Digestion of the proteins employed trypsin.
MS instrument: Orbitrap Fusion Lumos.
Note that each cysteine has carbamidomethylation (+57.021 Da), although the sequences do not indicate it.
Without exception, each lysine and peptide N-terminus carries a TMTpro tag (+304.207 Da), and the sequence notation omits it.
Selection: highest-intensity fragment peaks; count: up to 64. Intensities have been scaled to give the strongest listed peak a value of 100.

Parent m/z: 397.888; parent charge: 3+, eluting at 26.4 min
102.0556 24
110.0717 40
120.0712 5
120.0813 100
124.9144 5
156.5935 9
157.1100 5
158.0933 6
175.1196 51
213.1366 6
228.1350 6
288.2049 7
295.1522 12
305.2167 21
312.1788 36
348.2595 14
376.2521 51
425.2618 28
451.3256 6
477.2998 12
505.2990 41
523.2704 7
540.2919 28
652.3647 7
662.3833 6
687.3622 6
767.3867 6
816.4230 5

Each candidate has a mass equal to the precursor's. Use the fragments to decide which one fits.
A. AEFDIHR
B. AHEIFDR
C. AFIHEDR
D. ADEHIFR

Candidate A.

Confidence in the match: 99%
Fragment assignments: {"immonium E": 102.0556, "immonium H": 110.0717, "immonium F": 120.0813, "y2++": 156.5935, "y1-H2O": 157.1100, "y1-NH3": 158.0933, "y1": 175.1196, "y3++": 213.1366, "y2-NH3": 295.1522, "intact tag": 305.2167, "y2": 312.1788, "a1": 348.2595, "b1": 376.2521, "y3": 425.2618, "a2": 477.2998, "b2": 505.2990, "y4-NH3": 523.2704, "y4": 540.2919, "b3": 652.3647, "y5": 687.3622, "b4": 767.3867}